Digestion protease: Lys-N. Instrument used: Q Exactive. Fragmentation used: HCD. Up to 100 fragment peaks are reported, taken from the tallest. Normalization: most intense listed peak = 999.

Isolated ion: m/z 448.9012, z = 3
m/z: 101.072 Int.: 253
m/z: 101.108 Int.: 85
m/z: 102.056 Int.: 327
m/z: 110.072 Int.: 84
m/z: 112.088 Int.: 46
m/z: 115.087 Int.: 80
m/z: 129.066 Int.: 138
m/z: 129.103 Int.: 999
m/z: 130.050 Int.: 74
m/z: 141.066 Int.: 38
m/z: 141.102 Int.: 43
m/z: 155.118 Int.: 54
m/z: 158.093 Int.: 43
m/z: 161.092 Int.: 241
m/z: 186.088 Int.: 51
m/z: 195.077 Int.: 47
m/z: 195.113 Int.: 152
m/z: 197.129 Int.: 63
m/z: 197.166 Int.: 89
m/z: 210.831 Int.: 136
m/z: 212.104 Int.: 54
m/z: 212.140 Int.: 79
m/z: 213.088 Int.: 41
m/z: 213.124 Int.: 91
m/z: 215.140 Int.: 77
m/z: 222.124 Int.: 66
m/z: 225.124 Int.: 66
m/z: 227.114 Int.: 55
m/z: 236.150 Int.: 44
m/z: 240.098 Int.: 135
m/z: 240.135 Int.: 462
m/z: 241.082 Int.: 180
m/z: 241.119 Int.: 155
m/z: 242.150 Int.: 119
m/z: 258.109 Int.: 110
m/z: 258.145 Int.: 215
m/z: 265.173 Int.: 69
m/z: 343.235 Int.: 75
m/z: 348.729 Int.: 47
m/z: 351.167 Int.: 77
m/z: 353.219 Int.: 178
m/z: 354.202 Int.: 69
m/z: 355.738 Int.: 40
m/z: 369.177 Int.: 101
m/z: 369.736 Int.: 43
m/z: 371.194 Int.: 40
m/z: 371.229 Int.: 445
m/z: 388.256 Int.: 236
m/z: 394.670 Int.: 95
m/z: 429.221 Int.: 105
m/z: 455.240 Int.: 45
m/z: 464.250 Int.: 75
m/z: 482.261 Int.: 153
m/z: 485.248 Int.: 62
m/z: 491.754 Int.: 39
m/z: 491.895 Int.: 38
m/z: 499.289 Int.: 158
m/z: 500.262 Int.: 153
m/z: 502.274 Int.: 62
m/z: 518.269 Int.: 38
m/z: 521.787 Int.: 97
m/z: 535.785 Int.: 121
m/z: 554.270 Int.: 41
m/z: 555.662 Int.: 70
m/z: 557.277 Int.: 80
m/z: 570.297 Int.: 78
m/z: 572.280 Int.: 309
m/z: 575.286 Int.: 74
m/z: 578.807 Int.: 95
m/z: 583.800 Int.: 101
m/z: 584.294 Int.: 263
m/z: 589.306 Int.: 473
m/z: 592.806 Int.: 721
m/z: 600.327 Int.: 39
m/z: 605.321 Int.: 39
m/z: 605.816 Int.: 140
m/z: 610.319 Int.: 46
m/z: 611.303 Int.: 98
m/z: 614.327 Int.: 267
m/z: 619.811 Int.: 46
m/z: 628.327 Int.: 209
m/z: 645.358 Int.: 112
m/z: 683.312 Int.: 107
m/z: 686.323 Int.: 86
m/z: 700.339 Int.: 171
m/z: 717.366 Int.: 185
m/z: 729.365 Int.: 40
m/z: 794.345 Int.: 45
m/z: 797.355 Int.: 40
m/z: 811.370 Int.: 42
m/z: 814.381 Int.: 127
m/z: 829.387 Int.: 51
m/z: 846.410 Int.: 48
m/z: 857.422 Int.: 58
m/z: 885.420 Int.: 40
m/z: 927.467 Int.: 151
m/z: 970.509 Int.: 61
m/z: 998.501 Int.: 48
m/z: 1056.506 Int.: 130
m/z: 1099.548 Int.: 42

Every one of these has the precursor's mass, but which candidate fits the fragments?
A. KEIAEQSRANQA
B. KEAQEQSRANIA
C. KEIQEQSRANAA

Candidate C, KEIQEQSRANAA.

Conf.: secure
Fragment annotation:
* 161.092 = y2
* 502.274 = y5
* 589.306 = y6
* 717.366 = y7
* 846.410 = y8
* 258.145 = b2
* 371.229 = b3
* 499.289 = b4
* 628.327 = b5
* 500.262 = b8++
* 535.785 = b9++
* 592.806 = b10++
* 258.109 = y3-NH3
* 485.248 = y5-NH3
* 572.280 = y6-NH3
* 700.339 = y7-NH3
* 829.387 = y8-NH3
* 240.135 = b2-H2O
* 241.119 = b2-NH3
* 353.219 = b3-H2O
* 354.202 = b3-NH3
* 482.261 = b4-NH3
* 610.319 = b5-H2O
* 611.303 = b5-NH3
* 491.754 = b8-NH3++
* 583.800 = b10-H2O++
* 584.294 = b10-NH3++
* 619.811 = b11-NH3++
* 101.108 = a1
* 343.235 = a3
* 158.093 = int AN-CO
* 186.088 = int AN
* 242.150 = int IQ
* 371.194 = int EIQ
* 429.221 = int SRAN
* 101.072 = immonium Q
* 102.056 = immonium E
* 112.088 = immonium R-NH3